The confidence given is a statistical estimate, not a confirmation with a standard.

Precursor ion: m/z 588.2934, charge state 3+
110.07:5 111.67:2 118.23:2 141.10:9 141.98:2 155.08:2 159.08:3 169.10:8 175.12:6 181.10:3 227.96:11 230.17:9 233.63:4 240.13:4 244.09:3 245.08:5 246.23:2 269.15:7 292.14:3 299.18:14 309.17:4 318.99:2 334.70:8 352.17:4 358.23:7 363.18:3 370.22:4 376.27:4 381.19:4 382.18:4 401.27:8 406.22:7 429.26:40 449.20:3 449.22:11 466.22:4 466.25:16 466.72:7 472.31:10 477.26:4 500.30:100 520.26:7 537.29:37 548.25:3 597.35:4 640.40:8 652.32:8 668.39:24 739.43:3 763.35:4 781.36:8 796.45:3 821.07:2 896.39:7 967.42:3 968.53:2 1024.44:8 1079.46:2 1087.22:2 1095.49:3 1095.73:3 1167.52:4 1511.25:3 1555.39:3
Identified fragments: 175.12: y1 | 466.25: y3 | 233.63: y3²⁺ | 537.29: y4 | 269.15: y4²⁺ | 652.32: y5 | 781.36: y6 | 896.39: y7 | 967.42: y8 | 1024.44: y9 | 1095.49: y10 | 548.25: y10²⁺ | 358.23: b2 | 429.26: b3 | 500.30: b4 | 597.35: b5 | 668.39: b6 | 739.43: b7 | 796.45: b8 | 352.17: y2-NH3 | 449.22: y3-NH3 | 520.26: y4-NH3 | 763.35: y6-H2O | 382.18: y6-H2O²⁺ | 401.27: a3 | 472.31: a4 | 640.40: a6 | 141.10: int AP-CO | 169.10: int AP | 240.13: int AAP | 244.09: int GAD | 245.08: int DE | 292.14: int PH(+57.02) | 363.18: int APH(+57.02) | 110.07: immonium H | 230.17: intact tag
Putative peptide: (+229.16)-AGAAPAAGADEDAPH(+57.02)R
Conf.: likely, 75%
Neutral mass: 1761.858 Da

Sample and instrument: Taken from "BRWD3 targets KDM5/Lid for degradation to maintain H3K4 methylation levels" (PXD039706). The biological source of the sample is Drosophila melanogaster. The sample: material: embryos; time: 18-24 h after egg laying; extract: anti-HA immunoprecipitation; mixed conditions: BRWD3-HA IP and Oregon-R control IP, 3 replicates each. Peptides were generated by digestion with trypsin. Mass spectrometer Orbitrap Fusion, fragmentation HCD.